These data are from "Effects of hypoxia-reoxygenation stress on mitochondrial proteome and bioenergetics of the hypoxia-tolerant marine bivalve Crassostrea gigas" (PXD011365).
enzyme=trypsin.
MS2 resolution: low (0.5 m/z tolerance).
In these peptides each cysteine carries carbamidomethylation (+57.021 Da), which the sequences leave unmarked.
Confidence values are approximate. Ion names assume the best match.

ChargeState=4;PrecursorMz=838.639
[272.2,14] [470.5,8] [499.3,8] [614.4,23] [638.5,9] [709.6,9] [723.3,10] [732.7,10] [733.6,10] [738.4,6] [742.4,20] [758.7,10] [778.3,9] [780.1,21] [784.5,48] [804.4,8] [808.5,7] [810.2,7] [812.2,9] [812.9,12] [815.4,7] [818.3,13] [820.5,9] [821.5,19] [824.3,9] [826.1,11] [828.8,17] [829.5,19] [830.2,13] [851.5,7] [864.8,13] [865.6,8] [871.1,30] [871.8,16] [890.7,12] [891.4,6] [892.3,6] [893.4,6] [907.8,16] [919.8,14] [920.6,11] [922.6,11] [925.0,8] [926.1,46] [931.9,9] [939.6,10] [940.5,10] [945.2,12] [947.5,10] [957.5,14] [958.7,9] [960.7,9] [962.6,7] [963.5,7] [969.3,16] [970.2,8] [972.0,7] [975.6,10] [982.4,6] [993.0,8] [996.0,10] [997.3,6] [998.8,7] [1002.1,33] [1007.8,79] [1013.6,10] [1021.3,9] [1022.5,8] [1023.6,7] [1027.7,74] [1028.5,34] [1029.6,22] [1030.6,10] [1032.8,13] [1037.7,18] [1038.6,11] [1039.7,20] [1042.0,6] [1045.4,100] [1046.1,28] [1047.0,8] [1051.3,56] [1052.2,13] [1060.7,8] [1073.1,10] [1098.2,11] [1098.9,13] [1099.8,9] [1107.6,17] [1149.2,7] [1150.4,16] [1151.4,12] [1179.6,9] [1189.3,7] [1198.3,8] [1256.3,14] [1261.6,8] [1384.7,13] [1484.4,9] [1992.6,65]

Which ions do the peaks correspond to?
y2 at 272.2, y4 at 499.3, y5 at 614.4, b6 at 723.3, y6 at 742.4, b14²⁺ at 812.2, y14²⁺ at 864.8, b15²⁺ at 890.7, y8-H2O at 939.6, y8-NH3 at 940.5, y8 at 957.5, b16²⁺ at 972.0, y25³⁺ at 1013.6, y26-H2O³⁺ at 1045.4, y26³⁺ at 1051.3, b18²⁺ at 1073.1, b20-H2O²⁺ at 1189.3, b20²⁺ at 1198.3, b25²⁺ at 1484.4

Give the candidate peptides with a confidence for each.
SLIDMYSDVLDELERYDSSYNTQDNLPR (99%)

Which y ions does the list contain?
y2, y4, y5, y6, y8, y14, y25 and y26.

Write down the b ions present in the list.
b6, b14, b15, b16, b18, b20 and b25.

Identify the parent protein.
Dynamin-like GTPase OPA1, mitochondrial (CGI_10012557, K1QAA1), residues 295 to 322 (other genes whose proteins hold it: 2).